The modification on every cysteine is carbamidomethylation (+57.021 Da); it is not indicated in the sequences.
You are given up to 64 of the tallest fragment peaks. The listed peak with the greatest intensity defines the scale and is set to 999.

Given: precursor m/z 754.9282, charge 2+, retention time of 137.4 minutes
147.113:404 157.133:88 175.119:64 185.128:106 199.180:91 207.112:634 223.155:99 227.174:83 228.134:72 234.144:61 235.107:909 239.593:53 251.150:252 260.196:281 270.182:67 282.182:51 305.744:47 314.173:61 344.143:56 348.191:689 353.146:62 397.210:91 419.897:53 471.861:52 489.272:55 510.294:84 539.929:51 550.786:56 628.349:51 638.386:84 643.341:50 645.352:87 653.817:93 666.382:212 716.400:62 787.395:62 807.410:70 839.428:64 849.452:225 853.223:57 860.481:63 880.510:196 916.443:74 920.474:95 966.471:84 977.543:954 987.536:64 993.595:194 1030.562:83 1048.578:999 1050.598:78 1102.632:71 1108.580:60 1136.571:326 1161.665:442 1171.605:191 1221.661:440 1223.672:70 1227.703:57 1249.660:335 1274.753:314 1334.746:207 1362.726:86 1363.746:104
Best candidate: SFLIAPWEVAILK, carrying a sodium ion in place of a proton (+21.982 Da) at an undetermined site
How sure: 0.90
Protein: Ribosome-recycling factor (frr, P61302)
Protein positions: 65-77
Taxon: Bdellovibrio bacteriovorus
Ions assigned:
* 147.11 = y1
* 260.20 = y2
* 977.54 = y8
* 489.27 = y8^2
* 1048.58 = y9
* 1161.67 = y10
* 1274.75 = y11
* 235.11 = b2
* 348.19 = b3
* 966.47 = b8
* 1136.57 = b10
* 1249.66 = b11
* 1362.73 = b12
* 1030.56 = y9-18
* 207.11 = a2
* 1108.58 = a10
* 1221.66 = a11
* 1334.75 = a12
* 157.13 = IA-28 internal
* 185.13 = IA internal
* 199.18 = LI-28 internal
* 227.17 = LI internal
* 282.18 = IAP internal

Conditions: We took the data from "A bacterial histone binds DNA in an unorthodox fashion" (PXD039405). The sample: organism: Bdellovibrio bacteriovorus; material: cells; extract: whole cell extract; method: Q Exactive, HCD, 120 min gradient. Cleavage enzyme: trypsin. MS/MS fragmentation: HCD.